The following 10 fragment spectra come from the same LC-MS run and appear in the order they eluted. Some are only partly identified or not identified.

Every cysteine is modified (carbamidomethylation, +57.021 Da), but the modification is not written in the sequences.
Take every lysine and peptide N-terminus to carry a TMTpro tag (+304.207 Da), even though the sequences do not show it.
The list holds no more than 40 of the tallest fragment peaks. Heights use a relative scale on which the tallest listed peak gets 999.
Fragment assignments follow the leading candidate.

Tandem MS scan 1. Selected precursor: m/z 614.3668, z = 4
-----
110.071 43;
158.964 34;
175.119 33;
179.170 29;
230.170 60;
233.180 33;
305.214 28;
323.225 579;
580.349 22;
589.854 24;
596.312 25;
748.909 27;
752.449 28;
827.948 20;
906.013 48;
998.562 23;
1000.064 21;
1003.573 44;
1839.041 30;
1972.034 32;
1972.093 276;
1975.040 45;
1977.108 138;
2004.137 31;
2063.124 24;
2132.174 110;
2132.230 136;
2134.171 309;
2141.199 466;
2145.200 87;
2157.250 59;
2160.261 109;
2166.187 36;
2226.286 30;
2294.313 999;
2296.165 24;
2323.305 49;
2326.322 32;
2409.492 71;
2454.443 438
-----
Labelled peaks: none made
Rank 1: none found

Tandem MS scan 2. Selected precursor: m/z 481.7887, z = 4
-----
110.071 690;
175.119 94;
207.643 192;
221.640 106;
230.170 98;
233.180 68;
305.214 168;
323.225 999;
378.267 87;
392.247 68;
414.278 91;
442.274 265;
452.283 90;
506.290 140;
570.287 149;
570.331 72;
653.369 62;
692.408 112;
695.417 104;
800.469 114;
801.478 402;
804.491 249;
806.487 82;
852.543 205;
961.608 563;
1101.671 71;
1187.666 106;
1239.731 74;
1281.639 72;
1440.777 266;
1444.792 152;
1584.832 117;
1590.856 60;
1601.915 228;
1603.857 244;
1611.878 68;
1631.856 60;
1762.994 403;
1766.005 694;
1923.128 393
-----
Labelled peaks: none made
Rank 1: unassigned

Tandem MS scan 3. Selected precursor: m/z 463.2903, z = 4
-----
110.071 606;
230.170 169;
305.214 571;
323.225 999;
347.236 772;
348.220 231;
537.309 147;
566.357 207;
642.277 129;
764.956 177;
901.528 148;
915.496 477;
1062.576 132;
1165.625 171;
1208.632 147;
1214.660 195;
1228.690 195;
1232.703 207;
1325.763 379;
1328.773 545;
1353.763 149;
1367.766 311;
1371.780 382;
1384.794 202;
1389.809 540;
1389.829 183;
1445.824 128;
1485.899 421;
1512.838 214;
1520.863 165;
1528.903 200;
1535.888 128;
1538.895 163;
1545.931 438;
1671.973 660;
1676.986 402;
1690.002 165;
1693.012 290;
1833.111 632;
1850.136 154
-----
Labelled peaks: none made
Rank 1: no peptide assigned

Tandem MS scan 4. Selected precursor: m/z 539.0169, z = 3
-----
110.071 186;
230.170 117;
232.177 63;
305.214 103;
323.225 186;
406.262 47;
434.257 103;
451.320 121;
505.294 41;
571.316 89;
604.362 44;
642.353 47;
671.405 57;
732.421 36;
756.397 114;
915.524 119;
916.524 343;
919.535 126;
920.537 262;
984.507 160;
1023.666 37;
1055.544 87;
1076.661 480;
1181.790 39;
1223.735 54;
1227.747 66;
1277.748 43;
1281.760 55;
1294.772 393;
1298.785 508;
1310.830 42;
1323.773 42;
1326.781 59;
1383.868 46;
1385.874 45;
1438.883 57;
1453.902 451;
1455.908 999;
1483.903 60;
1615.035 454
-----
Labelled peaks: 451.320 = y1, 604.362 = b3, 732.421 = b5, 1615.035 = precursor, 305.214 = tag ion
Rank 1: DIAGAKK
Assignment confidence: 0.50
Competing matches: something else, 0.50

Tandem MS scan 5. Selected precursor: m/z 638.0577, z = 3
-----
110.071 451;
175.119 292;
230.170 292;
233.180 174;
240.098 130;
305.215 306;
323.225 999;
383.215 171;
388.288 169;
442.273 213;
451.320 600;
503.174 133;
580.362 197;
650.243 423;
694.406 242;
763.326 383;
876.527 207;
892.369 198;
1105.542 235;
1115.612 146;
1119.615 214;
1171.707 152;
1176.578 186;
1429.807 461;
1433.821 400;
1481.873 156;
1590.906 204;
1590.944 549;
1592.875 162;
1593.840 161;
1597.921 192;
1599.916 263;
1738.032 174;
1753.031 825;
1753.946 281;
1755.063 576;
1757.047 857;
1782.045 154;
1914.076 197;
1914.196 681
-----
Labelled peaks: none made
Rank 1: unknown

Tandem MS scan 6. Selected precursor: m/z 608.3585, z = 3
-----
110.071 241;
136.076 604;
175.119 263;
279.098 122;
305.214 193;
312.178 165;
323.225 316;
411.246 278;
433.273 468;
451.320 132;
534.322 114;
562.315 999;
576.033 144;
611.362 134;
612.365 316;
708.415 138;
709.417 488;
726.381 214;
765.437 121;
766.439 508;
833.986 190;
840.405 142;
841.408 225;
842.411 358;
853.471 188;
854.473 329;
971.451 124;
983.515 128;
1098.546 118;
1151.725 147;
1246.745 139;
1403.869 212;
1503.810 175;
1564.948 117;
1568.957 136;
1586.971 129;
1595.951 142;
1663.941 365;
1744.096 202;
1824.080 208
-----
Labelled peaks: none made
Rank 1: none found
Several fragments fit a peptide of similar m/z: QEYDESGPSIVHR (3+, m/z 607.64): 175.119 = y1, 312.178 = y2, 411.246 = y3, 562.315 = b2, 611.362 = y5, 708.415 = y6, 765.437 = y7, 840.405 = b4

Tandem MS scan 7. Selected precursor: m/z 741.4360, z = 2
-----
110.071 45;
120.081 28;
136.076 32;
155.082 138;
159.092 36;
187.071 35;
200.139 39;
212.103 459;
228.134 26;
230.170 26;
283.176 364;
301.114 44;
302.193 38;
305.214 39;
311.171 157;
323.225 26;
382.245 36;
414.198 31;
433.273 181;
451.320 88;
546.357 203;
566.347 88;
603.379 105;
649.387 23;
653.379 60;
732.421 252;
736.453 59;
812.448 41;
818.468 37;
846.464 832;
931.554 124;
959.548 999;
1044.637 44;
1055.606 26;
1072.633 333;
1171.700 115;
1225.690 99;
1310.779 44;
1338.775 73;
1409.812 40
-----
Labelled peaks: none made
Rank 1: not identified

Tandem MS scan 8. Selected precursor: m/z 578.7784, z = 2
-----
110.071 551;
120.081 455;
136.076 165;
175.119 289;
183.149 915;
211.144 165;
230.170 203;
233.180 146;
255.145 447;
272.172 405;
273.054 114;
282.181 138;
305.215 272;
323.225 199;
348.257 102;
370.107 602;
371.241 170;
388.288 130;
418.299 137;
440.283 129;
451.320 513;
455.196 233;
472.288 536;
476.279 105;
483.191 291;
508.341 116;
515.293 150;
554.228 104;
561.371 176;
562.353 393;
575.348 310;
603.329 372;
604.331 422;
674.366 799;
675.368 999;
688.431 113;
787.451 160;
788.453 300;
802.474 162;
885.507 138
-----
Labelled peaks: none made
Rank 1: unidentified

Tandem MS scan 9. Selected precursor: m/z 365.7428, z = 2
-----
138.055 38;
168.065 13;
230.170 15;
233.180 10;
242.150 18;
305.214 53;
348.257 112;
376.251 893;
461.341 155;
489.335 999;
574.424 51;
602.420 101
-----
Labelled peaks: none made
Rank 1: unknown

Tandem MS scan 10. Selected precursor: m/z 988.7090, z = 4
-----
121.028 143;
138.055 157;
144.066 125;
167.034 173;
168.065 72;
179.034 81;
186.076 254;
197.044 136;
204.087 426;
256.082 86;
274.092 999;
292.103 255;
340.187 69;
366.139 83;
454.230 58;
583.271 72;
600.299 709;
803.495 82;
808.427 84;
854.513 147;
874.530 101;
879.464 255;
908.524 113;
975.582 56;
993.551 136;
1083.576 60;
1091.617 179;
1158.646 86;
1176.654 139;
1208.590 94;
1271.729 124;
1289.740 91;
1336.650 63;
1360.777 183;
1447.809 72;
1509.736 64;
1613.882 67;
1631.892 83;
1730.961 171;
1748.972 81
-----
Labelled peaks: none made
Rank 1: no peptide assigned

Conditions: The sample was prepared from Rattus norvegicus. Sample conditions: material: hippocampus; time: aged (70 weeks old at start); tmt mix: ethanol gavage and water gavage rats; fraction: 10. Protease: trypsin. Tandem mass spectra were obtained on Q Exactive HF.